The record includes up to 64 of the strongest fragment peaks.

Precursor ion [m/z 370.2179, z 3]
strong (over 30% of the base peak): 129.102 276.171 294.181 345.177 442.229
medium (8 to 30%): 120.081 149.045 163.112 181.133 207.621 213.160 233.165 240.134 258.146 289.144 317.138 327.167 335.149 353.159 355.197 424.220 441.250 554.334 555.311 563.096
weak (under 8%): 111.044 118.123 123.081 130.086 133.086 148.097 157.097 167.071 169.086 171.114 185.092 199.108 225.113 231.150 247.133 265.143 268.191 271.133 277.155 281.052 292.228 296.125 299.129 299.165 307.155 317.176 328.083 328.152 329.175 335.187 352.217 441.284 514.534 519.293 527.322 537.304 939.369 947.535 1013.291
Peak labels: immonium F at 120.081, b2-18 at 240.134, b2 at 258.146, y2-18 at 276.171, y2-17 at 277.155, y2 at 294.181, b3-18 at 327.167, b3-17 at 328.152, b3 at 345.177, b4-18 at 424.220, y3 at 441.250, b4 at 442.229, a5 at 527.322, b5-18 at 537.304, y4 at 554.334, b5 at 555.311
Possible identities: {"KESPLLFKF": "confident"}
PTMs: none
Precursor error: -0.9 ppm
Backbone bonds with an ion: 6 of 8
Precursor neutral mass: 1107.632 Da
Residues whose order the peaks leave open: K1-E2, K8-F9

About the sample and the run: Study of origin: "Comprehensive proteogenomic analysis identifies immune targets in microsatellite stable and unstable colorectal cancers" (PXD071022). Sampled organism(s): Homo sapiens. The peptides were not produced by a protease digestion step. Measurements were performed with Orbitrap Ascend as the instrument.